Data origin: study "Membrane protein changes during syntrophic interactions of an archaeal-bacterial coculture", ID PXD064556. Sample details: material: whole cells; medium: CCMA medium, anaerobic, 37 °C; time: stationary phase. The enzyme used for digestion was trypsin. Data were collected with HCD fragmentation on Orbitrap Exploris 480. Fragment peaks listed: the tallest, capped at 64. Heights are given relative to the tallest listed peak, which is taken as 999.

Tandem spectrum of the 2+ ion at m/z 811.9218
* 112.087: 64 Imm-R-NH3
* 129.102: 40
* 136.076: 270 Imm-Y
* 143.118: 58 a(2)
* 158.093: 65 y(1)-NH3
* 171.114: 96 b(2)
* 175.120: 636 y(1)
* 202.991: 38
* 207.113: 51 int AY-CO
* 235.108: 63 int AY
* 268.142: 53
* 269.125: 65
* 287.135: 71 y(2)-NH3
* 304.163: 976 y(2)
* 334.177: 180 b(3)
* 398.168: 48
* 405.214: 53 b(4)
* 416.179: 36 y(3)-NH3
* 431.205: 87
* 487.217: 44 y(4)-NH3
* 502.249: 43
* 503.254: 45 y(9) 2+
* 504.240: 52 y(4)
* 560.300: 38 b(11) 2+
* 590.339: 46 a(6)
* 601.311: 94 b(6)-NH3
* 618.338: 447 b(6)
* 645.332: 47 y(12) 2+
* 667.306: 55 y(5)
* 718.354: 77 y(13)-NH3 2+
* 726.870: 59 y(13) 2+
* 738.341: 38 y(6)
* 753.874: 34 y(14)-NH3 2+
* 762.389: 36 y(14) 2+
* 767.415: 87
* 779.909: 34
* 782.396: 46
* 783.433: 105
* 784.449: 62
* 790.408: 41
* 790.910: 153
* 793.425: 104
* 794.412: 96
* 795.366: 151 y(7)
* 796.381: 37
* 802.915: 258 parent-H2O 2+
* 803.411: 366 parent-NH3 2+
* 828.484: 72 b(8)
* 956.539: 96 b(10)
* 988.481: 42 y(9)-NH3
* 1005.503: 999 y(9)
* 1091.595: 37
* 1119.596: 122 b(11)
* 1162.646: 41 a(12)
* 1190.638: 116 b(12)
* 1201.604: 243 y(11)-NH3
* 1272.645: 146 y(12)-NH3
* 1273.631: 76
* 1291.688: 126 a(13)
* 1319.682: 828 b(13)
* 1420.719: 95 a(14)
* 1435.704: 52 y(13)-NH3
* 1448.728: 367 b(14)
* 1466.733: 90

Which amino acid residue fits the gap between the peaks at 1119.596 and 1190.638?
Difference 71.042, in line with alanine (A) (residue mass 71.037).

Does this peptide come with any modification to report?
No, there is none to report.

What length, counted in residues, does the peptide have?
It has 15 residues.

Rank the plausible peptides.
VAYAGRPIGAYAEER
ID confidence: almost certain
Also possible: none in contention